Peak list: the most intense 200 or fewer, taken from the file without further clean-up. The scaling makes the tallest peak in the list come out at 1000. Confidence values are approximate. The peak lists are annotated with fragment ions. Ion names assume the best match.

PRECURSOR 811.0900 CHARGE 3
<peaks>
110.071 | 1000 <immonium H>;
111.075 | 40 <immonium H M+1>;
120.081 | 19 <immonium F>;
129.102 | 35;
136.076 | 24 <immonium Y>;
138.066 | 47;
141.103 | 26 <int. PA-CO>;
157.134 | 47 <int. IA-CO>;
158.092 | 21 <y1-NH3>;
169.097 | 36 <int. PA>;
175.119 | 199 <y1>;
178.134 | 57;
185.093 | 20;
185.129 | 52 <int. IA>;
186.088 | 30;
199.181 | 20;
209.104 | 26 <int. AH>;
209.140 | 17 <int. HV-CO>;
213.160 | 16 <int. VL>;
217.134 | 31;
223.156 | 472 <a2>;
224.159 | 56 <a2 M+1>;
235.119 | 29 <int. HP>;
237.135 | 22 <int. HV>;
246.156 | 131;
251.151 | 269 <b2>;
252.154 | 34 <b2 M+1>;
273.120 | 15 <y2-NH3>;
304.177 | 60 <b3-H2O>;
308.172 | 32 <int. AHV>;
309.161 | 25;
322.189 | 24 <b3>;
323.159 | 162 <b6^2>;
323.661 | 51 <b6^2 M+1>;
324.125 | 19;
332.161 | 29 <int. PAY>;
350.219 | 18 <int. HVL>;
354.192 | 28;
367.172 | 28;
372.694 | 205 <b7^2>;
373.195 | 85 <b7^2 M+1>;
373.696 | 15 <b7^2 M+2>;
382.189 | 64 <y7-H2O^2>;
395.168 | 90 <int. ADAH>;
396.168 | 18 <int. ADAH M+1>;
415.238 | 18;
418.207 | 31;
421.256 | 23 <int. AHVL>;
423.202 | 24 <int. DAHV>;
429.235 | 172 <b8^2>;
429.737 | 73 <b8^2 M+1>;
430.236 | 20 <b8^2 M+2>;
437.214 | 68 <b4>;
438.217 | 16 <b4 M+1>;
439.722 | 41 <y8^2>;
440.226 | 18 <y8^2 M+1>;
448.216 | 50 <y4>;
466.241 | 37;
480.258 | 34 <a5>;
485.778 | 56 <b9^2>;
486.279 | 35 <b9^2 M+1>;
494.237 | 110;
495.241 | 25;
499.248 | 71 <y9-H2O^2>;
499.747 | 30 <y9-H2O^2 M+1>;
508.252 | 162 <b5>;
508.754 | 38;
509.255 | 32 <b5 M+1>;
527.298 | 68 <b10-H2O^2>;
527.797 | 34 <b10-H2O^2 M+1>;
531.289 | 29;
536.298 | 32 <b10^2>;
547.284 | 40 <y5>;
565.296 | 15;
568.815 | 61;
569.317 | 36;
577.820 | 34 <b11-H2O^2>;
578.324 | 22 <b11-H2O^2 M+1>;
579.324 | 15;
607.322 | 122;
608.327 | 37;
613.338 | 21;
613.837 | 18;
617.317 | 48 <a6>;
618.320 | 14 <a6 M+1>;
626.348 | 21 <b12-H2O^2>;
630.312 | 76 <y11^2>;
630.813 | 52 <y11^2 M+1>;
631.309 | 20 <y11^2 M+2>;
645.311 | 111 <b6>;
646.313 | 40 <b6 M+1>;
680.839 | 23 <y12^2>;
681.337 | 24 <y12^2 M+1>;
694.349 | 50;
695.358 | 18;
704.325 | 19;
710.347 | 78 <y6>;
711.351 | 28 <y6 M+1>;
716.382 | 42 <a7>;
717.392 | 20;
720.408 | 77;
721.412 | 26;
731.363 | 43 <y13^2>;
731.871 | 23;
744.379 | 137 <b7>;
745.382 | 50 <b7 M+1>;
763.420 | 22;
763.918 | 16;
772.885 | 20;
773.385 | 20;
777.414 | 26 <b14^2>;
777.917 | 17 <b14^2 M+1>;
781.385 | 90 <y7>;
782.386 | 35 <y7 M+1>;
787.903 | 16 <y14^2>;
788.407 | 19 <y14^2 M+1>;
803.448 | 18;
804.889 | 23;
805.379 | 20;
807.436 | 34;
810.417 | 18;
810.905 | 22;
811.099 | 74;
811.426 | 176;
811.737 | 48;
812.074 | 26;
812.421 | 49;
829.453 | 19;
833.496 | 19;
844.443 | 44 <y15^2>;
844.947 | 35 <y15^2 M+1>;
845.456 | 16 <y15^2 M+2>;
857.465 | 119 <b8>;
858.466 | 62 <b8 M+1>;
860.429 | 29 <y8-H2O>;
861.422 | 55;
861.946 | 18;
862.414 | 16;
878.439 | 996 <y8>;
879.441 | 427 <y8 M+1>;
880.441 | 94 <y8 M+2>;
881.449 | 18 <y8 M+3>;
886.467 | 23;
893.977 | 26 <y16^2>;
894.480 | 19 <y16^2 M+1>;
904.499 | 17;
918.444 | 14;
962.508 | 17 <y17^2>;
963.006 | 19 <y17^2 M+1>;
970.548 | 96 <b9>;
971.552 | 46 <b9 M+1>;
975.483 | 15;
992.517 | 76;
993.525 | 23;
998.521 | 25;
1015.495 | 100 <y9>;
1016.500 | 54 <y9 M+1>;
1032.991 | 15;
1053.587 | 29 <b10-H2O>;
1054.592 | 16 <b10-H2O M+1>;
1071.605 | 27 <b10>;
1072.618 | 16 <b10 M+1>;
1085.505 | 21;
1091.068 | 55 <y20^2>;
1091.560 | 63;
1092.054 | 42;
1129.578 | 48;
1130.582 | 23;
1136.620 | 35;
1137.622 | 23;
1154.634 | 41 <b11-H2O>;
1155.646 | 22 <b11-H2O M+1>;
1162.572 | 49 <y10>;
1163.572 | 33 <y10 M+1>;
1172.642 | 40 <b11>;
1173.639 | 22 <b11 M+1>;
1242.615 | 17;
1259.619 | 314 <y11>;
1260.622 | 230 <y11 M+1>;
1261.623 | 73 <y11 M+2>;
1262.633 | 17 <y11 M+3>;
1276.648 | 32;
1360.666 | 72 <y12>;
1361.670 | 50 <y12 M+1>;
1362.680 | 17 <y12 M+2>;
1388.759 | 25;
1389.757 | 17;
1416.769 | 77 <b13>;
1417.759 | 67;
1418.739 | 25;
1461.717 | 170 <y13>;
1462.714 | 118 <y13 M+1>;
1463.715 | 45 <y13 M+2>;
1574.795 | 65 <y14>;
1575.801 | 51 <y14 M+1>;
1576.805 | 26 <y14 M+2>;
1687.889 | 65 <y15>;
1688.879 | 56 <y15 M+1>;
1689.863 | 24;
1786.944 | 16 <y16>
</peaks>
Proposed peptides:
- HIADAHVLITTPFHPAYVSADR - 99%
Modifications: none | Theoretical neutral mass: 2430.2444 Da | Mass error: +1.5 ppm | Matched intensity: 78% | Cleavages seen: 18 of 21 | Residues the ladder does not order: H1-I2, S19-D21

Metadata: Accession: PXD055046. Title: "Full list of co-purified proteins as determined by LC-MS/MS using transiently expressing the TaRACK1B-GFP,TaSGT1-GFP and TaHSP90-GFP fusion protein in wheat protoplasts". The material is from Triticum aestivum. Recorded for this sample: material: protoplasts; genotype: transient expression of TaSGT1-GFP; treatment: bait TaSGT1-GFP; time: 16 h after transfection; extract: immunoprecipitation eluate. Proteins were digested with trypsin. The fragments were produced by HCD.